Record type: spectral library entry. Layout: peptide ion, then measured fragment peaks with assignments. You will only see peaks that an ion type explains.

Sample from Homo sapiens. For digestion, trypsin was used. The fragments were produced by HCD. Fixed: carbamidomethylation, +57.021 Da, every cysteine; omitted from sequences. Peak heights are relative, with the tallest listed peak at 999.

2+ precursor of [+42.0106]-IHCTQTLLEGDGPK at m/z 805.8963
110.07 : 228 (imm H)
128.11 : 238 (a1)
129.10 : 60 (y1-H2O)
147.11 : 62 (y1)
226.16 : 73 (y2-H2O)
230.11 : 47 (internal-TQ)
244.17 : 202 (y2)
262.09 : 34 (internal-CT)
265.17 : 203 (a2)
275.15 : 768 (b2-H2O)
293.16 : 323 (b2)
298.10 : 163 (internal-HC)
301.19 : 827 (y3)
390.14 : 63 (internal-CTQ)
416.21 : 128 (y4)
435.18 : 193 (b3-H2O)
453.19 : 80 (b3)
455.23 : 57 (y5-H2O)
473.24 : 525 (y5)
491.19 : 104 (internal-CTQT)
536.23 : 56 (b4-H2O)
584.27 : 87 (y6-H2O)
602.28 : 349 (y6)
664.29 : 41 (b5-H2O)
697.35 : 41 (y7-H2O)
715.36 : 287 (y7)
719.34 : 40 (y13-H2O 2+)
728.35 : 185 (y13 2+)
765.33 : 69 (b6-H2O)
796.89 : 92 (precursor-H2O 2+)
828.45 : 178 (y8)
878.42 : 65 (b7-H2O)
929.50 : 215 (y9)
1040.53 : 92 (y10-NH3)
1057.55 : 130 (y10)
1140.60 : 67 (y11-H2O)
1158.60 : 469 (y11)
1300.62 : 140 (y12-H2O)
1301.62 : 143 (y12-NH3)
1318.63 : 999 (y12)
1455.70 : 38 (y13)
Confidence in the match: very high, 99%

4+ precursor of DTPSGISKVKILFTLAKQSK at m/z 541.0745
120.08 : 381 (imm F)
129.10 : 619 (y1-H2O)
189.09 : 999 (a2)
216.14 : 225 (y2-H2O)
217.08 : 383 (b2)
224.10 : 134 (internal-PSG-H2O)
234.15 : 79 (y2)
242.11 : 226 (internal-PSG)
344.19 : 171 (y3-H2O)
345.18 : 225 (y3-NH3)
362.20 : 207 (y3)
487.05 : 296 (y18 4+)
487.30 : 547 (y18 4+ 13C)
487.56 : 445 (y18 4+ 13C2)
490.30 : 236 (y4)
531.01 : 75 (y14 3+)
531.34 : 138 (y14 3+ 13C)
543.32 : 109 (y5-H2O)
561.34 : 627 (y5)
587.71 : 165 (y16 3+)
588.04 : 212 (y16 3+ 13C)
616.72 : 450 (y17 3+)
649.07 : 402 (y18 3+)
674.42 : 373 (y6)
775.47 : 317 (y7)
796.00 : 205 (y14 2+)
922.54 : 404 (y8)
924.58 : 258 (y17 2+)
1035.62 : 161 (y9)
Confidence in the match: very high, 99%

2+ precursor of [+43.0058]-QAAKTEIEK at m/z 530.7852
84.05 : 195 (imm E-H2O)
84.08 : 615 (imm K-NH3)
86.10 : 362 (imm L/I)
101.07 : 121 (imm Q)
101.11 : 48 (imm K)
102.06 : 170 (imm E)
129.10 : 999 (y1-H2O)
130.09 : 267 (y1-NH3)
144.08 : 109 (a1)
147.11 : 390 (y1)
172.07 : 180 (b1)
226.08 : 67 (b2-NH3)
243.11 : 95 (b2)
258.15 : 155 (y2-H2O)
276.16 : 93 (y2)
389.24 : 59 (y3)
500.27 : 68 (y4-H2O)
518.29 : 50 (y4)
522.27 : 51 (precursor-NH3 2+)
619.32 : 90 (y5)
655.31 : 27 (b6-NH3)
747.43 : 56 (y6)
818.46 : 30 (y7)
889.49 : 51 (y8)
Confidence in the match: very high, 99%

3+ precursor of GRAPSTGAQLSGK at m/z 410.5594
129.07 : 173 (internal-GA)
129.10 : 437 (y1-H2O)
130.09 : 142 (y1-NH3)
147.11 : 275 (y1)
173.13 : 82 (internal-LS-CO)
186.12 : 84 (y2-H2O)
197.10 : 79 (b2-NH3)
200.10 : 85 (internal-AQ)
201.12 : 85 (internal-LS)
204.13 : 363 (y2)
214.13 : 144 (b2)
257.13 : 137 (internal-GAQ)
257.17 : 164 (a3)
257.65 : 242 (y5-H2O 2+)
266.66 : 87 (y5 2+)
276.65 : 142 (b6-H2O 2+)
285.17 : 670 (b3)
291.17 : 999 (y3)
349.68 : 141 (b8 2+)
404.25 : 770 (y4)
441.26 : 158 (a5)
451.24 : 525 (b5-H2O)
469.25 : 482 (b5)
514.30 : 156 (y5-H2O)
515.28 : 847 (y5-NH3)
532.31 : 428 (y5)
542.31 : 122 (a6)
570.30 : 202 (b6)
603.35 : 409 (y6)
627.32 : 672 (b7)
643.34 : 77 (y7-NH3)
660.37 : 586 (y7)
698.36 : 151 (b8)
761.41 : 83 (y8)
826.42 : 70 (b9)
Confidence in the match: very high, 99%

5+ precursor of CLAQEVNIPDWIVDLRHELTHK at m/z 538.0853
101.07 : 230 (imm Q)
102.06 : 622 (imm E)
110.07 : 999 (imm H)
129.10 : 721 (y1-H2O)
147.11 : 365 (y1)
159.09 : 818 (imm W)
246.13 : 737 (a2)
266.16 : 310 (y2-H2O)
274.12 : 633 (b2)
284.17 : 431 (y2)
345.16 : 742 (b3)
399.17 : 609 (internal-PDW)
473.22 : 410 (b4)
508.29 : 291 (y8-H2O 2+)
517.30 : 861 (y8 2+)
585.23 : 230 (b5-NH3)
586.98 : 315 (y14 3+)
602.26 : 873 (b5)
624.35 : 411 (y10 2+)
701.33 : 241 (b6)
773.93 : 677 (y12 2+)
831.45 : 441 (y13 2+)
879.97 : 553 (y14 2+)
Confidence in the match: very high, 99%

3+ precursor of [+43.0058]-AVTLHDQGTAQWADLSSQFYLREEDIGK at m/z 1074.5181
147.11 : 370 (y1)
159.09 : 458 (imm W)
204.13 : 813 (y2)
214.12 : 330 (b2)
297.16 : 654 (b3-H2O)
315.17 : 492 (b3)
317.22 : 759 (y3)
410.24 : 417 (b4-H2O)
680.33 : 355 (b6)
808.39 : 330 (b7)
809.40 : 337 (b7 13C)
846.43 : 363 (y7)
948.47 : 427 (b9-H2O)
966.46 : 383 (b9)
1020.49 : 420 (b10-NH3)
1037.51 : 508 (b10)
1068.85 : 347 (precursor-NH3 3+)
1122.56 : 381 (y9)
1165.56 : 807 (b11)
1207.60 : 450 (y21 2+)
1269.63 : 446 (y10)
1329.13 : 468 (y23 2+)
1397.67 : 999 (y24 2+)
1453.16 : 439 (b25 2+)
1484.72 : 374 (y12)
1519.69 : 414 (b14-H2O)
1571.76 : 522 (y13)
Confidence in the match: very high, 99%